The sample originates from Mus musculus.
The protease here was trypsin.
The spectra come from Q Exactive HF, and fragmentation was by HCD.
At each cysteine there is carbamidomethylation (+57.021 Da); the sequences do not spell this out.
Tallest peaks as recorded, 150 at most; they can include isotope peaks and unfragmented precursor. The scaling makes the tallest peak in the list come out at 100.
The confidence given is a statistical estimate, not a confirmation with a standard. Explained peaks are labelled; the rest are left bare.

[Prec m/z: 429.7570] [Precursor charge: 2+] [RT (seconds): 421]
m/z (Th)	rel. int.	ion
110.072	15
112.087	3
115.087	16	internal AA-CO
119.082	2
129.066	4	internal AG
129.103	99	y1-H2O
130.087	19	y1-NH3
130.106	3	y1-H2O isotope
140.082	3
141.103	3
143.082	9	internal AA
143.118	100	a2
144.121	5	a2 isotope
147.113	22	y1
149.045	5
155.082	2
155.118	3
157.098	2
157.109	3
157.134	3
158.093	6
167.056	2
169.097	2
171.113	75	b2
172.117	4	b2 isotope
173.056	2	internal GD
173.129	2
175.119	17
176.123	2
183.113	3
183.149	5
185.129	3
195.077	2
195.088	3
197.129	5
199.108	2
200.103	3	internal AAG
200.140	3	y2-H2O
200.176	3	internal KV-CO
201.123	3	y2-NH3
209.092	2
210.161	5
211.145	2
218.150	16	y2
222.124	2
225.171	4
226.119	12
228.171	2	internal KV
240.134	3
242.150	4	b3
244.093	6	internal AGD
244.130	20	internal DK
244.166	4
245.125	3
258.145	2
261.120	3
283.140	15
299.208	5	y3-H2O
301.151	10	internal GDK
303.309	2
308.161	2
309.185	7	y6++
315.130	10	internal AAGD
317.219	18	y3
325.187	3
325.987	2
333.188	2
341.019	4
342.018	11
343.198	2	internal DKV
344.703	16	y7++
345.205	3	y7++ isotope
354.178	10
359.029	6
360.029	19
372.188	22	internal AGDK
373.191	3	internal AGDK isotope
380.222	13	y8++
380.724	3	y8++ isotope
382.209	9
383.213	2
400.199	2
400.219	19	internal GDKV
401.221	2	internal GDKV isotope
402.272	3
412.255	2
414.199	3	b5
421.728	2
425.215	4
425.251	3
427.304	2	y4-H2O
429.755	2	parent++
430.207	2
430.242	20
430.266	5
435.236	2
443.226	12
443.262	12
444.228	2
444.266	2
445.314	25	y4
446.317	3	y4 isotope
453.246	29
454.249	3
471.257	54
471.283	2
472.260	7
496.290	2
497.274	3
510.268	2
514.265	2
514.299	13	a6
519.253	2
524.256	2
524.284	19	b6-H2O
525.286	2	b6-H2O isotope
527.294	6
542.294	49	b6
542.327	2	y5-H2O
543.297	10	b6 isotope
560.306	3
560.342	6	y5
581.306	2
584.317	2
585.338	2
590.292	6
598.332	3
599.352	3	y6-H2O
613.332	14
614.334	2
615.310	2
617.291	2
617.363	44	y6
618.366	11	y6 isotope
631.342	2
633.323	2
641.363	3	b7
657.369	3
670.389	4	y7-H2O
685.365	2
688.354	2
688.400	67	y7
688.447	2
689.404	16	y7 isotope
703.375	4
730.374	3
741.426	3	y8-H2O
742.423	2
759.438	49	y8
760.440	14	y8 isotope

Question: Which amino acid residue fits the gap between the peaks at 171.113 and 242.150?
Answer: Delta = 71.037; match: alanine (A) (residue mass 71.037).

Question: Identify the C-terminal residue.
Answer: Lysine (K)

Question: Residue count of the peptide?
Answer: Residue count: 9.

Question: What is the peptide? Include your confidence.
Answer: VAAGDKVAK
Estimated probability: 0.99

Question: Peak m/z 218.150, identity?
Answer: m/z 218.150 is identified as y2, representing the last 2 residues (AK), charge 1+.

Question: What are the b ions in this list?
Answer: b2, b3, b5, b6 and b7.

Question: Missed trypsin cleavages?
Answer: Missed sites: 1, after K6.